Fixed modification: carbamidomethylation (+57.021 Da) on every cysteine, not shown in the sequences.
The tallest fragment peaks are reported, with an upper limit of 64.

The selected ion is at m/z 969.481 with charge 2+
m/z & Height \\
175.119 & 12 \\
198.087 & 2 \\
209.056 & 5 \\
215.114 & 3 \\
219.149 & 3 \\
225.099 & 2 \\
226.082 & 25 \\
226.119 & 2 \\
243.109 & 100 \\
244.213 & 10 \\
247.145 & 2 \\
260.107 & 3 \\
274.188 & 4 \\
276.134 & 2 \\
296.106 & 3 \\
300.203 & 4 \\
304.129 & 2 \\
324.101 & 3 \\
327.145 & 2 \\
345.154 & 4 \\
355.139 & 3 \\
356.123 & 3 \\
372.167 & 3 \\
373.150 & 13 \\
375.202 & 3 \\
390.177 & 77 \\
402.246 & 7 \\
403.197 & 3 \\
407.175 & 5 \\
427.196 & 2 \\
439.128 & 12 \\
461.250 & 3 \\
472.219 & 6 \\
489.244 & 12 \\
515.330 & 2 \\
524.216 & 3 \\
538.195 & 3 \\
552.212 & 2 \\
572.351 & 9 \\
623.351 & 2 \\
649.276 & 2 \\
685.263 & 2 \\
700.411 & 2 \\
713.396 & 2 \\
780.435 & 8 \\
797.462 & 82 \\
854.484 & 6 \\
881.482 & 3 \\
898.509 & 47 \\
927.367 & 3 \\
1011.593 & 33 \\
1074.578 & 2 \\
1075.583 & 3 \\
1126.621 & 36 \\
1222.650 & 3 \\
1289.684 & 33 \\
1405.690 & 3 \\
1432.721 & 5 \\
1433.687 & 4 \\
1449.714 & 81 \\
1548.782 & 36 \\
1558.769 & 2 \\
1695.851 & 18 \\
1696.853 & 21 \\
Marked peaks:
175.119 → y1 +R
274.188 → y2 +V
402.246 → y3 +Q
515.330 → y4 +L
572.351 → y5 +G
700.411 → y6 +Q
797.462 → y7 +P
898.509 → y8 +T
1011.593 → y9 +I
1126.621 → y10 +D
1289.684 → y11 +Y
1449.714 → y12 +C
1548.782 → y13 +V
1695.851 → y14 +F
243.109 → b2 +NQ
390.177 → b3 +F
489.244 → b4 +V
649.276 → b5 +C
927.367 → b7 +YD
780.435 → y7-NH3
881.482 → y8-NH3
225.099 → b2-H2O
226.082 → b2-NH3
372.167 → b3-H2O
373.150 → b3-NH3
472.219 → b4-NH3
215.114 → a2
461.250 → a4
219.149 → internal-FV-CO
226.119 → internal-PQ
247.145 → internal-FV
260.107 → internal-VC
276.134 → internal-QF
296.106 → internal-CY-CO
324.101 → internal-CY
375.202 → internal-QFV
407.175 → internal-FVC
439.128 → internal-CYD
538.195 → internal-VCYD
552.212 → internal-CYDI
623.351 → internal-PQGLQV
1696.853 → y14+i
Best match: NQFVCYDITPQGLQVR
ID confidence: 0.99
Molecular formula: C85H132N24O26S; Monoisotopic mass: 1936.9465 Da; Intensity explained: 91%; Cleavages seen: 14 of 15; Precursor neutral mass: 1936.947 Da; Residues whose order the peaks leave open: N1-Q2

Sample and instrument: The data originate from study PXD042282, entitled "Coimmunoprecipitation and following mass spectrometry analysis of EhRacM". Source organism: Entamoeba histolytica HM-1:IMSS. Sample conditions: strain: HM-1:IMSS; material: trophozoites; genotype: empty vector (pEhEx-HA mock); treatment: DSP crosslinking; medium: BIS medium; extract: anti-HA co-immunoprecipitation eluate. Proteolysis: trypsin. Spectrometer: Orbitrap Fusion Lumos.